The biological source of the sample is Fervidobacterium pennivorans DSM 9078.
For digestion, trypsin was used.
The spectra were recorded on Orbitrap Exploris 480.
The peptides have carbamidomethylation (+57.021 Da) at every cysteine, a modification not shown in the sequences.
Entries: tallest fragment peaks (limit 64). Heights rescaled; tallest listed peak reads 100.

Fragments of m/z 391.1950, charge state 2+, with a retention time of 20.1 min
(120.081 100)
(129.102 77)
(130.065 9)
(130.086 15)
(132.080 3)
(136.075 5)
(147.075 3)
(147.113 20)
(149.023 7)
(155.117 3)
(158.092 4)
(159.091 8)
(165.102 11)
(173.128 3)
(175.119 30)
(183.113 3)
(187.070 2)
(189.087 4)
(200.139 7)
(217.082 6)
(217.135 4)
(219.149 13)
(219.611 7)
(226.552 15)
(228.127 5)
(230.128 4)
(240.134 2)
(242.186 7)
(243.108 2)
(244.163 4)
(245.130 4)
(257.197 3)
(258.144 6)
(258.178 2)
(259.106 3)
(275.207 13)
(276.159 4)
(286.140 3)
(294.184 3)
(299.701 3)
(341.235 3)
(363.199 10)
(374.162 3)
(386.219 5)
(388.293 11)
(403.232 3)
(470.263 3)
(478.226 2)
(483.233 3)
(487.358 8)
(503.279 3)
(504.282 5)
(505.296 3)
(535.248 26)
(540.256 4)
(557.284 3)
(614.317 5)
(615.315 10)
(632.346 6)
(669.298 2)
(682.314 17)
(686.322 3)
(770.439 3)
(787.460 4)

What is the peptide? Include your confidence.
VFGDSTR 0.99

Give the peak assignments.
mz,ion
175.119,y1
363.199,y3
478.226,y4
535.248,y5
682.314,y6
158.092,y1-NH3
219.149,a2
120.081,Imm-F